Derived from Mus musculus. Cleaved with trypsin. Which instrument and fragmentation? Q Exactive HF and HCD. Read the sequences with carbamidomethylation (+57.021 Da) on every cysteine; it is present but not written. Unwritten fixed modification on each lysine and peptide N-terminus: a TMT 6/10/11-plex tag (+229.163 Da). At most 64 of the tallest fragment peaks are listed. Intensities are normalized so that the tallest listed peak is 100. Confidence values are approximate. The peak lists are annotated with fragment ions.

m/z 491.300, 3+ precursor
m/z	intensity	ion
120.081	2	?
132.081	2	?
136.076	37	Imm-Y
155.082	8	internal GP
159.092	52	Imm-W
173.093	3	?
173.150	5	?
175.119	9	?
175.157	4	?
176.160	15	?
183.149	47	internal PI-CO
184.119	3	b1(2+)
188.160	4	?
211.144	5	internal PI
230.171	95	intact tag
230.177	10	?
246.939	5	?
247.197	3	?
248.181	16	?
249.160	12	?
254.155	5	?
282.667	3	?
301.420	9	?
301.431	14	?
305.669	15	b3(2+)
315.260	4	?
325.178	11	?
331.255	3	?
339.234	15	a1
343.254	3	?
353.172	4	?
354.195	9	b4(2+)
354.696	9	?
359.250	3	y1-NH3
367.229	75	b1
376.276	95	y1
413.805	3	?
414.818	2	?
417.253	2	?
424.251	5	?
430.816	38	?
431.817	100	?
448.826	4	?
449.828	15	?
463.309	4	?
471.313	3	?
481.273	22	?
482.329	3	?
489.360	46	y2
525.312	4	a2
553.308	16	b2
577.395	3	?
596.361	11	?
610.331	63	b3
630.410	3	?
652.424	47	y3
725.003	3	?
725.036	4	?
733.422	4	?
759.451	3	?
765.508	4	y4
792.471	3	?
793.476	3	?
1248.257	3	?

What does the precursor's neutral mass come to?
A neutral mass of 1470.878 Da follows from (m/z − 1.00728) × 3.

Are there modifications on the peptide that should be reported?
No modifications to list.

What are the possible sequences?
HWGPIYIK
Reliability: almost certain